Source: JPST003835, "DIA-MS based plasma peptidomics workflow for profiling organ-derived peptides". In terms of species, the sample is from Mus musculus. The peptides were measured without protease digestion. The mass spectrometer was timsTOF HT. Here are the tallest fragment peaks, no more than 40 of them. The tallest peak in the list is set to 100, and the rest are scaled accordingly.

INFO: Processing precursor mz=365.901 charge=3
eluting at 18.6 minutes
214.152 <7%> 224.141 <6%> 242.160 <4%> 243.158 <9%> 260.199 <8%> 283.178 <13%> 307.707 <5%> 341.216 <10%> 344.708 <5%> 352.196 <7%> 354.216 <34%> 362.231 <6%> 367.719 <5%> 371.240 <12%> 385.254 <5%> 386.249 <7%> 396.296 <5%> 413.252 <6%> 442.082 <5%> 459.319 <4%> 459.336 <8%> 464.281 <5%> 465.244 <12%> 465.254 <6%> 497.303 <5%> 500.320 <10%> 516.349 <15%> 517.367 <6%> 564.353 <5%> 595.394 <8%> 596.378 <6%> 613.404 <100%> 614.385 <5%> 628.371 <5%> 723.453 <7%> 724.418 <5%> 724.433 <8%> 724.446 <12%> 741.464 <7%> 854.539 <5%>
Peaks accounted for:
m/z 260.199: y(2)
m/z 459.336: y(4)
m/z 516.349: y(5)
m/z 613.404: y(6)
m/z 741.464: y(7)
m/z 371.240: y(7)++
m/z 854.539: y(8)
m/z 596.378: y(6)-NH3
m/z 724.433: y(7)-NH3
m/z 224.141: b(2)-H2O
m/z 214.152: a(2)
m/z 283.178: int(PGK)
m/z 354.216: int(PGKA)
m/z 385.254: int(GKAK)
Shortlist:
1. LQLQPGKAKL (very strong, 99%)
Chemical formula: C50H90N14O13
Calculated mass: 1094.6812 Da
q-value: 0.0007
Protein match: Sterol carrier protein 2 (Scp2, P32020)
Residues: 538-547
Taxon: Mus musculus
Order taken from the database: L1-Q2, K7-A8, K9-L10